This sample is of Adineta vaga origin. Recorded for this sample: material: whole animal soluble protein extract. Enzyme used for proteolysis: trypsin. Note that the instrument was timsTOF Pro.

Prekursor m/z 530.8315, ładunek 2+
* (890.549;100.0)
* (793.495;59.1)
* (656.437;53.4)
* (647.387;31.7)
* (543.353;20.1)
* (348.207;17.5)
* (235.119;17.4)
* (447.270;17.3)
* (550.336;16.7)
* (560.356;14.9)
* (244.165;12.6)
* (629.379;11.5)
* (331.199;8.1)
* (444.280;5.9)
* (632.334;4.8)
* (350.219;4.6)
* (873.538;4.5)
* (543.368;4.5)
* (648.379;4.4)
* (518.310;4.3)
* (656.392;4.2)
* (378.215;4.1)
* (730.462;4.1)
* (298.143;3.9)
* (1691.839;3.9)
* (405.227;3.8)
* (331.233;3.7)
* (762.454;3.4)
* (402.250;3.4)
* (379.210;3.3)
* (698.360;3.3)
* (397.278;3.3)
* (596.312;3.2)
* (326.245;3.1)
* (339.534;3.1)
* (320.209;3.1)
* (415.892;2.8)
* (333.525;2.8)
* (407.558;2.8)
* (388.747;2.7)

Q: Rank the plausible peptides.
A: AVPHLVISPK (99%)

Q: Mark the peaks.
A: 235.119 = internal PH | 244.165 = y2 | 320.209 = y6-NH3++ | 326.245 = internal LVI | 331.199 = y3 | 348.207 = internal PHL | 350.219 = internal HLV | 405.227 = b4 | 444.280 = y4 | 447.270 = internal VPHL | 518.310 = b5 | 543.353 = y5 | 560.356 = internal PHLVI | 647.387 = internal PHLVIS | 656.437 = y6 | 730.462 = b7 | 793.495 = y7 | 890.549 = y8

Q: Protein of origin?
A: Uncharacterized protein (EDS130_LOCUS25106, A0A815Q826, Adineta ricciae), residues 240 to 249 (other genes whose proteins hold it: 7).